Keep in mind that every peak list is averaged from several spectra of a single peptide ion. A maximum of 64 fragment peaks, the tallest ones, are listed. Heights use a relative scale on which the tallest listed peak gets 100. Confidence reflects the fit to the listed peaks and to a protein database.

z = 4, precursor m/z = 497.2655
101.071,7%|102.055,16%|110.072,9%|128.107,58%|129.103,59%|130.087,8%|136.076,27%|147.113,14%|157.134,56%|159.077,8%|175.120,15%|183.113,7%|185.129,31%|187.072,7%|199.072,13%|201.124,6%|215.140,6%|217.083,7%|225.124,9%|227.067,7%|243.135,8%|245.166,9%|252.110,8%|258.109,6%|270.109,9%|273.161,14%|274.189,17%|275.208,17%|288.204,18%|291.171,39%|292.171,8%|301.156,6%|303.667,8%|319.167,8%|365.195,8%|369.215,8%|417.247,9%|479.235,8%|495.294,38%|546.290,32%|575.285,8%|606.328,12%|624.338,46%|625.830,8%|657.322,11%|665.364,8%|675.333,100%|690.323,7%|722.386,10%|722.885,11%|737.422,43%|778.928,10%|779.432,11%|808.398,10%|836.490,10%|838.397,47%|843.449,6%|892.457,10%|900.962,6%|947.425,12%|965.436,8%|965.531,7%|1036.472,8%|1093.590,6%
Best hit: GKDKGPPPKSRYEEELR
Confidence: 0.99
Modifications: none | Share of listed intensity explained: 29% | Species: Homo sapiens
Peaks accounted for: 102.055 imm. E, 136.076 imm. Y, 175.120 y1, 288.204 y2, 292.171 internal PPP, 301.156 internal DKG, 417.247 y3, 546.290 y4, 657.322 y5-H2O, 675.333 y5, 838.397 y6, 843.449 y14++, 892.457 y15-NH3++, 900.962 y15++

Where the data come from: The sample originates from Homo sapiens. Note that fragmentation was by HCD.